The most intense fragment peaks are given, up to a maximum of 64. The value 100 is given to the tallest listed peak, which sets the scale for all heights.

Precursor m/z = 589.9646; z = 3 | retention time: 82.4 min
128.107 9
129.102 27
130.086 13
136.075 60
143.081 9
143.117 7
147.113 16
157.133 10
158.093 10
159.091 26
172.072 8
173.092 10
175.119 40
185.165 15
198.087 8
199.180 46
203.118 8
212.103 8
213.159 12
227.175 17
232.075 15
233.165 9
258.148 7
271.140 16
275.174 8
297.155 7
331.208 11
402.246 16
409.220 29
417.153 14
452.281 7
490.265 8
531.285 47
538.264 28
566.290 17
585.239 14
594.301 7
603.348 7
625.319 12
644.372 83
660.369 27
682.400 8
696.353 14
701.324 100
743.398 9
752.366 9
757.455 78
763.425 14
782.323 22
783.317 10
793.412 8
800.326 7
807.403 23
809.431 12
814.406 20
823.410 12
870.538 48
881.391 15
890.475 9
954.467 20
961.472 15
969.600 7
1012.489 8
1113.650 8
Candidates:
1) KDVFLGM(ox)FLYEYAR, probability 99%
Mods: oxidation on M7 | Calculated mass: 1766.8702 Da | Mass error: +1.0 ppm | Explained intensity: 33% | Backbone bonds with an ion: 9 of 13 | Measured neutral mass: 1766.872 Da | Stretches of unproven order: K1-F4, Y12-A13
Fragment assignments:
- y5, 701.324
- imm. Y, 136.075
- y1, 175.119
- y3, 409.220
- y4, 538.264
- b6, 660.369
- b7, 807.403
- y6, 814.406
- b8, 954.467
- y7, 961.472
- y1-NH3, 158.093
- b8-CH4SO, 890.475
- b4, 490.265
- b5, 603.348

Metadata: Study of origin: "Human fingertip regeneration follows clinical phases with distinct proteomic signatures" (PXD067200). The sample comes from Homo sapiens. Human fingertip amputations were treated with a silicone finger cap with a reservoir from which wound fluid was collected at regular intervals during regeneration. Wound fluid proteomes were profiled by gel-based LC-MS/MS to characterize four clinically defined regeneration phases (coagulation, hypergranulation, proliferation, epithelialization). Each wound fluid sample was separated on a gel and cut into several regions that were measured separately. Sample conditions: material: wound fluid; clinical group: fingertip amputation wound; treatment: silicone finger cap. For digestion, trypsin was used. The experiment used Q Exactive HF as its mass spectrometer.